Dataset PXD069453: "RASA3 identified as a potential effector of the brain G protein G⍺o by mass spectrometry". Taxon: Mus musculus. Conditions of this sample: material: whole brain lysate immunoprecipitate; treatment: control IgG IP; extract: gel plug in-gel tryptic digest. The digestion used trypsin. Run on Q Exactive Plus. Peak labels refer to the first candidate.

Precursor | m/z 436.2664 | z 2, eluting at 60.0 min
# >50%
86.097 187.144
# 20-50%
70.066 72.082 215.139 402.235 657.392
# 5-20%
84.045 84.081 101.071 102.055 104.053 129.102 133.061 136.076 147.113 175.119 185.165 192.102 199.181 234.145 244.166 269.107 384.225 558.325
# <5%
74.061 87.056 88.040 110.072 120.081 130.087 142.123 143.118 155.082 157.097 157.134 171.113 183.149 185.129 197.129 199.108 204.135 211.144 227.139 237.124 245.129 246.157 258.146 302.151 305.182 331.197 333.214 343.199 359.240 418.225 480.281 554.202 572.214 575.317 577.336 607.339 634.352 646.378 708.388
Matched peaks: 70.066 is immonium P; 72.082 is immonium V; 74.061 is a1; 84.081 is immonium K-NH3; 86.097 is immonium L/I; 129.102 is y1-H2O; 130.087 is y1-NH3; 147.113 is y1; 157.097 is int VG; 171.113 is int PT-CO; 187.144 is a2; 197.129 is b2-H2O; 199.108 is int PT; 204.135 is y2; 215.139 is b2; 305.182 is y3; 384.225 is y4-H2O; 402.235 is y4; 558.325 is y6; 657.392 is y7
Best hit: TIVGVPTGK, probability 99%
Monoisotopic mass: 870.5175 Da
Precursor error: +0.9 ppm
Matched intensity: 68%
Bond coverage: 6 of 8
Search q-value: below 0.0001
Residues whose order the peaks leave open: T1-I2, G4-V5